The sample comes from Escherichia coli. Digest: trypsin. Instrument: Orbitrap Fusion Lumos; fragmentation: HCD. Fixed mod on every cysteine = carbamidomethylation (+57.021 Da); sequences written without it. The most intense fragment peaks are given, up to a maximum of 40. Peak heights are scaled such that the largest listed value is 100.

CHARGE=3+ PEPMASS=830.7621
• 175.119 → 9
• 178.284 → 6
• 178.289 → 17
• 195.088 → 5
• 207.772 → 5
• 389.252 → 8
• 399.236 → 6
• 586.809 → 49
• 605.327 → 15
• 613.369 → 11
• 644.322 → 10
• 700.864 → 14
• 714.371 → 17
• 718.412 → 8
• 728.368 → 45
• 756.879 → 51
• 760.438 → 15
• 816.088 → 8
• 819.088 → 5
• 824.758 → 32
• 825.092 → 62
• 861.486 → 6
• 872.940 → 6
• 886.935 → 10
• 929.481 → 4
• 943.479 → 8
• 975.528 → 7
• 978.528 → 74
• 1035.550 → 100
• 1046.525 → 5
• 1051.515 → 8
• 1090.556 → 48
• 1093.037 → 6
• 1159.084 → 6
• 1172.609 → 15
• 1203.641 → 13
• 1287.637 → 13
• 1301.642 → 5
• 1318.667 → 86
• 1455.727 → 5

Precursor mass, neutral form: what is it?
2489.264 Da. Working: subtract the proton mass 1.00728 from the m/z, then multiply by 3.

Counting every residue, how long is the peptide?
Residue count: 21.

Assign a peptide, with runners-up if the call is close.
RIETLFTNDLDHGPYISETLR (99%)

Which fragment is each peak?
175.12	y1
389.25	y3
605.33	y5
718.41	y6
978.53	y8
1035.55	y9
1172.61	y10
586.81	y10^2
1287.64	y11
644.32	y11^2
700.86	y12^2
1046.53	y18^2
399.24	b3
613.37	b5
760.44	b6
861.49	b7
975.53	b8
1090.56	b9
1203.64	b10
1318.67	b11
1455.73	b12
728.37	b12^2
756.88	b13^2
886.94	b15^2
943.48	b16^2
1051.52	b18^2
1159.08	y20-NH3^2
1301.64	b11-NH3
1093.04	b19-H2O^2
824.76	parent-H2O^3
825.09	parent-NH3^3
195.09	int HG

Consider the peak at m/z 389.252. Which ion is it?
The signal at m/z 389.252 is annotated y3: the last 3 residues (TLR), charge 1+.

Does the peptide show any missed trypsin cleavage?
Missed cleavages: 1; C-terminal to R1.